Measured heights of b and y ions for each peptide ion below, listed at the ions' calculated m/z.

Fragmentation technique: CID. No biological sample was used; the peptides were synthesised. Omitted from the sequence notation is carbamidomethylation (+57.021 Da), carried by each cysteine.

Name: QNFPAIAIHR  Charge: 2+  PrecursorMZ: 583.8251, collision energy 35
175.119|21.8 "y1"
243.109|17.7 "b2"
305.195|2.4 "y5^2+"
312.178|23.1 "y2"
389.240|27.6 "y7^2+"
390.177|46.8 "b3"
425.262|22.3 "y3"
462.774|26.0 "y8^2+"
487.230|6.3 "b4"
496.299|60.3 "y4"
519.796|15.3 "y9^2+"
558.267|9.0 "b5"
609.383|19.0 "y5"
671.351|7.4 "b6"
680.420|9.3 "y6"
742.388|6.3 "b7"
777.473|100.0 "y7"
855.472|6.5 "b8"
924.541|27.2 "y8"
992.531|14.7 "b9"
1038.584|0.3 "y9"

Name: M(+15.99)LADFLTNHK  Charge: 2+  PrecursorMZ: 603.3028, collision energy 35
261.127|42.6 "b2"
284.172|5.7 "y2"
332.164|28.0 "b3"
380.211|1.6 "y6^2+"
398.215|13.5 "y3"
437.725|2.1 "y7^2+"
447.191|32.8 "b4"
473.243|14.6 "y8^2+"
499.262|34.5 "y4"
529.785|3.1 "y9^2+"
530.250|12.9 "b9^2+"
594.259|84.2 "b5"
612.346|25.1 "y5"
707.343|11.4 "b6"
759.415|57.9 "y6"
808.391|8.3 "b7"
874.442|70.2 "y7"
922.434|3.3 "b8"
945.479|100.0 "y8"
1058.563|7.7 "y9"
1059.493|11.0 "b9"

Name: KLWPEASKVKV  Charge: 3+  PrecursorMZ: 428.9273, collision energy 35
173.128|2.0 "y3^2+"
237.176|1.3 "y4^2+"
242.186|14.4 "b2"
246.181|14.2 "y2"
263.163|2.9 "b4^2+"
280.692|14.7 "y5^2+"
316.211|86.9 "y6^2+"
327.684|9.1 "b5^2+"
345.250|29.1 "y3"
363.203|12.0 "b6^2+"
380.732|4.4 "y7^2+"
406.719|60.9 "b7^2+"
429.258|5.1 "y8^2+"
473.345|12.5 "y4"
520.300|9.4 "b9^2+"
522.298|100.0 "y9^2+"
525.318|10.3 "b4"
560.377|22.0 "y5"
578.840|81.8 "y10^2+"
584.348|55.4 "b10^2+"
631.414|28.1 "y6"
654.361|32.8 "b5"
725.398|6.1 "b6"
760.456|6.2 "y7"
812.430|2.3 "b7"
857.509|42.8 "y8"
940.525|1.1 "b8"
1039.594|2.0 "b9"

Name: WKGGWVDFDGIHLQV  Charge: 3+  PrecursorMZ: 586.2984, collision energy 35
215.116|2.2 "b4^2+"
246.145|1.0 "y2"
305.190|0.1 "y5^2+"
308.156|0.2 "b5^2+"
315.182|2.4 "b2"
333.700|0.7 "y6^2+"
357.690|9.2 "b6^2+"
359.229|1.7 "y3"
372.203|0.9 "b3"
391.214|0.9 "y7^2+"
415.203|14.0 "b7^2+"
429.224|1.5 "b4"
464.748|11.2 "y8^2+"
488.737|11.8 "b8^2+"
496.288|11.5 "y4"
522.261|11.3 "y9^2+"
546.251|25.3 "b9^2+"
571.796|5.6 "y10^2+"
574.762|10.9 "b10^2+"
609.372|2.7 "y5"
615.304|3.7 "b5"
631.304|8.4 "b11^2+"
666.393|15.0 "y6"
693.346|0.2 "y12^2+"
699.833|6.7 "b12^2+"
714.372|9.0 "b6"
721.857|2.0 "y13^2+"
756.375|14.5 "b13^2+"
781.420|18.0 "y7"
785.904|1.3 "y14^2+"
820.404|100.0 "b14^2+"
829.399|11.2 "b7"
928.489|7.9 "y8"
976.468|1.1 "b8"
1043.516|5.9 "y9"
1091.495|1.0 "b9"
1142.584|0.1 "y10"
1148.516|0.1 "b10"
1261.600|0.1 "b11"

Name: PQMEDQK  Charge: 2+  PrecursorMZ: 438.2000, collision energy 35
147.113|11.5 "y1"
226.119|19.7 "b2"
260.124|4.4 "y4^2+"
275.171|36.6 "y2"
325.644|13.6 "y5^2+"
357.159|16.6 "b3"
389.674|18.3 "y6^2+"
390.198|1.8 "y3"
486.202|6.9 "b4"
519.241|20.4 "y4"
601.229|100.0 "b5"
650.281|42.1 "y5"
729.287|10.6 "b6"
778.340|5.1 "y6"